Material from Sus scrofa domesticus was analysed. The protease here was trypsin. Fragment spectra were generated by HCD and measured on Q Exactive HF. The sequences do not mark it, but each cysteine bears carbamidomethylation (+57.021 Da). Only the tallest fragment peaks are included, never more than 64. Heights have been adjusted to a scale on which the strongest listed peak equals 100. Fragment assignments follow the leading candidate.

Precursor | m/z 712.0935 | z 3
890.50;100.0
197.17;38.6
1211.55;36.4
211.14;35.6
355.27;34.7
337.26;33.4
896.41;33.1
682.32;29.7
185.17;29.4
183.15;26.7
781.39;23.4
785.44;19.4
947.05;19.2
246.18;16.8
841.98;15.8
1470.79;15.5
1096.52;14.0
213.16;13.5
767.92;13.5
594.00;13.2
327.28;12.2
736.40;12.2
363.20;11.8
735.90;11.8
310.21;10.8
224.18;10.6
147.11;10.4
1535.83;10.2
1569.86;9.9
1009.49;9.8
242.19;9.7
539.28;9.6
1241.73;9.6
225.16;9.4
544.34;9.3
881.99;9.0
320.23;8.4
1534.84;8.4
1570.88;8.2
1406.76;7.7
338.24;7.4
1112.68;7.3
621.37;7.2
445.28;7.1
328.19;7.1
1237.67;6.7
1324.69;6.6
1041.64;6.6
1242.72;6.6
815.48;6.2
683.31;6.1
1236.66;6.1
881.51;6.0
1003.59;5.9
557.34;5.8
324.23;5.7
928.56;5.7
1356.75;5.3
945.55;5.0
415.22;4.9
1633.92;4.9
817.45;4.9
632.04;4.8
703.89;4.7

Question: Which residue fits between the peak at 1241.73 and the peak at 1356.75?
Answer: A residue mass of 115.03, that of aspartate (D), matches the observed gap of 115.02.

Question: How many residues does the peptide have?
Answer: 19 residues.

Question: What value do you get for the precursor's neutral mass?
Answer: The neutral mass is 2133.259 Da, from (m/z − 1.00728) × 3.

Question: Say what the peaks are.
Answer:
147.11	y1
246.18	y2
445.28	y4
544.34	y5
815.48	y7
928.56	y8
1041.64	y9
1112.68	y10
1241.73	y11
621.37	y11^2+
1356.75	y12
1470.79	y13
735.90	y13^2+
1569.86	y14
785.44	y14^2+
841.98	y15^2+
890.50	y16^2+
594.00	y16^3+
947.05	y17^2+
1003.59	y18^2+
242.19	b2
355.27	b3
881.99	y16-NH3^2+
224.18	b2-H2O
225.16	b2-NH3
337.26	b3-H2O
324.23	b6-NH3^2+
327.28	a3
183.15	int. LP-CO
211.14	int. LP
310.21	int. PLV
539.28	int. PLVND
736.40	y13^2+ iso1

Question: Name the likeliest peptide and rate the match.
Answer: KLLPLVNDEALIRDVAQVK, probability 0.99
Probably mixed in: LVDSLDVGFDTSR (2+), giving b2 213.16, b3 328.19, y3 363.20, b4 415.22, y6 682.32, y7 781.39, y8 896.41, y9 1009.49, y10 1096.52, y11 1211.55